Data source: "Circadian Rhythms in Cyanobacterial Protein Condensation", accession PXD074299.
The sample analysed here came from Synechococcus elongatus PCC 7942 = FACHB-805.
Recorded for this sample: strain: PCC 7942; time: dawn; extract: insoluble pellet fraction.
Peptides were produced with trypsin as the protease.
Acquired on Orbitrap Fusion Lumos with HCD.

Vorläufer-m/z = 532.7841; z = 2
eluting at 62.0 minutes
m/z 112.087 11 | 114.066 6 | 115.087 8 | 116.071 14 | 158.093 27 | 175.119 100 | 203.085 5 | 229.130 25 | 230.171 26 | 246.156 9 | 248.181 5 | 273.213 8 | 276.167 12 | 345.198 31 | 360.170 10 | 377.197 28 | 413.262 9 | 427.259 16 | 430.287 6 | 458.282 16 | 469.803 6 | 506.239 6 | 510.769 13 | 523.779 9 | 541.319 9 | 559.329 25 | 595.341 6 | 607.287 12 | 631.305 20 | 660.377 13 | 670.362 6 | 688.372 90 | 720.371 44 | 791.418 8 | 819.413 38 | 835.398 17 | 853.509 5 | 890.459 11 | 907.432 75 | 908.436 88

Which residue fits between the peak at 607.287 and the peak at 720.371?
Observed difference: 113.084. Matching residue: leucine or isoleucine (L/I). Residue mass: 113.084.

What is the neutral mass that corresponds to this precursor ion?
M = (m/z − 1.00728) × 2 = 1063.554 Da.

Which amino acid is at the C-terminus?
Arginine, i.e. R.

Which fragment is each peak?
| m/z | ion |
|---|---|
| 175.119 | y1 +R |
| 246.156 | y2 +A |
| 377.197 | y3 +M |
| 506.239 | y4 +E |
| 607.287 | y5 +T |
| 720.371 | y6 +L |
| 345.198 | b1 +[+229.1629]-D |
| 458.282 | b2 +L |
| 559.329 | b3 +T |
| 688.372 | b4 +E |
| 819.413 | b5 +M |
| 890.459 | b6 +A |
| 158.093 | y1-NH3 |
| 229.130 | y2-NH3 |
| 360.170 | y3-NH3 |
| 541.319 | b3-H2O |
| 670.362 | b4-H2O |
| 430.287 | a2 |
| 660.377 | a4 |
| 791.418 | a5 |
| 523.779 | p-H2O(2+) |
| 203.085 | internal MA |
| 112.087 | immonium R-NH3 |
| 230.171 | cleaved tag |

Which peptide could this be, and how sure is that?
[+229.1629]-DLTEMAR (99%)